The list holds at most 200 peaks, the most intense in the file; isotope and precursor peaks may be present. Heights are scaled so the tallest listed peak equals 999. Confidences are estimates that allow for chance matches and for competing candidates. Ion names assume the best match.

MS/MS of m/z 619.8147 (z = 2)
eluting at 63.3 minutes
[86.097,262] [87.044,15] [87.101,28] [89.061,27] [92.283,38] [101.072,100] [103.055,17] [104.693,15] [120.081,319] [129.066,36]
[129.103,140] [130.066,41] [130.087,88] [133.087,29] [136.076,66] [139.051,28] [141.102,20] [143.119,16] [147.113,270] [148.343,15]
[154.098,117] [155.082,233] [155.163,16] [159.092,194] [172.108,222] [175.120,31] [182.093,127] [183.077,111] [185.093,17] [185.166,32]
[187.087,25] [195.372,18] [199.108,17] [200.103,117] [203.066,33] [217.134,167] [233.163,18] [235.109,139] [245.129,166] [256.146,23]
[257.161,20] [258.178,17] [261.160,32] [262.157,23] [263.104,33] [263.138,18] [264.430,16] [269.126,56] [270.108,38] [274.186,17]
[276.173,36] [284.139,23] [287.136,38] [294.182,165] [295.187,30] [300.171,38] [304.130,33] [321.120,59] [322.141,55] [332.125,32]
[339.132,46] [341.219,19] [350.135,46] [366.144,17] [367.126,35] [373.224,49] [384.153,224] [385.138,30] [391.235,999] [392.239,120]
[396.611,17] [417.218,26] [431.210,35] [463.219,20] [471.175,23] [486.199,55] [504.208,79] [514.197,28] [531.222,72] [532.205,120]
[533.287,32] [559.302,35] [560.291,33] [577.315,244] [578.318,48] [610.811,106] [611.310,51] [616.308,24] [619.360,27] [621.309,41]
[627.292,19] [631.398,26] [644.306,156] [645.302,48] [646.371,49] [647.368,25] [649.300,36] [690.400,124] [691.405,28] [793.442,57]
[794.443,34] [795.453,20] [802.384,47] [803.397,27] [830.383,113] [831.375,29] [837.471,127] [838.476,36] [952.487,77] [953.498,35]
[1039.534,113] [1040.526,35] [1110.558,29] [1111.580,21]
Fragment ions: 147.113 y1 +K, 294.182 y2 +F, 391.235 y3 +P, 577.315 y4 +W, 690.400 y5 +L, 837.471 y6 +F, 1039.534 y8 +SN[+0.9840], 1110.558 y9 +A, 200.103 b2 +QA, 287.136 b3 +S, 129.103 y1-H2O, 130.087 y1-NH3, 276.173 y2-H2O, 373.224 y3-H2O, 559.302 y4-H2O, 560.291 y4-NH3, 182.093 b2-H2O, 183.077 b2-NH3, 269.126 b3-H2O, 270.108 b3-NH3, 384.153 b4-H2O, 385.138 b4-NH3, 531.222 b5-H2O, 532.205 b5-NH3, 644.306 b6-H2O, 830.383 b7-H2O, 831.375 b7-NH3, 101.072 a1, 172.108 a2, 610.811 precursor-H2O(2+), 203.066 int SN[+0.9840], 217.134 int PF-CO, 235.109 int N[+0.9840]F-CO, 245.129 int PF, 256.146 int WP-CO, 261.160 int FL, 263.104 int N[+0.9840]F, 284.139 int WP, 300.171 int LW, 332.125 int SN[+0.9840]F-H2O, 350.135 int SN[+0.9840]F, 431.210 int WPF, 463.219 int SN[+0.9840]FL, 86.097 imm. L/I, 120.081 imm. F, 159.092 imm. W, 87.101 imm. L/I M+1, 295.187 y2 M+1, 392.239 y3 M+1, 578.318 y4 M+1, 611.310 precursor-H2O(2+) M+1, 691.405 y5 M+1, 838.476 y6 M+1
Best candidate: QASN[+0.9840]FLWPFK
Confidence: 99%
Modified residues: deamidation on N4
Formula: C61H83N13O15
Theoretical neutral mass: 1237.6132 Da
Intensity explained: 73%
Bond coverage: 9 of 9
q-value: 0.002
Protein's organism: Gibberella zeae
Order not fixed by the main ion series: none

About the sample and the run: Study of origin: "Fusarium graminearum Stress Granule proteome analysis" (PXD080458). The sample comes from Fusarium graminearum. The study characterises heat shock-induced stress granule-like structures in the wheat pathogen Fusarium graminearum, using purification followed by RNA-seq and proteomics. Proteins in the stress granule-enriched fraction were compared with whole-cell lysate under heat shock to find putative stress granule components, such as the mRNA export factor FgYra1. Recorded for this sample: extract: stress granule-enriched fraction. Proteolysis: trypsin. Instrument | Q Exactive.